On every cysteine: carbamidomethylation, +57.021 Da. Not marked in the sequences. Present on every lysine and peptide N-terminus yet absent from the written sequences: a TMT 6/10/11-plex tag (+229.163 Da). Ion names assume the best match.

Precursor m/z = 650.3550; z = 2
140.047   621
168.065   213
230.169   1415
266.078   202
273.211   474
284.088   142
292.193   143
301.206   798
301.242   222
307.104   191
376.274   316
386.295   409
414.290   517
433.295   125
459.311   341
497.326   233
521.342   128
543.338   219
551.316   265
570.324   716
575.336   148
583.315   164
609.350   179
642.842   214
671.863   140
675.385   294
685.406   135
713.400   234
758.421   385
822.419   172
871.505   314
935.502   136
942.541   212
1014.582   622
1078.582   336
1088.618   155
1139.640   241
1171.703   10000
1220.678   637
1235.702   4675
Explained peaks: 376.27 y1, 301.21 b1, 414.29 b2, 459.31 y2-CH4SO, 675.39 y4-CH4SO, 822.42 y5-CH4SO, 935.50 y6-CH4SO, 497.33 b3-CH4SO, 713.40 b5-CH4SO, 273.21 a1, 386.30 a2, 230.17 cleaved tag
Match: ALM(+15.99)SEM(+15.99)K [90%]
Modified residues: oxidation on M3 and oxidation on M6
Theoretical neutral mass: 1298.6980 Da
Precursor mass error: -2.0 ppm
Neutral mass: 1298.695 Da
Residues whose order the peaks leave open: M3-M6

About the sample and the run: Sample from Nematostella vectensis. Sample details: material: decellularized mesoglea (extracellular matrix). The proteins underwent trypsin digestion. Acquired on Q Exactive.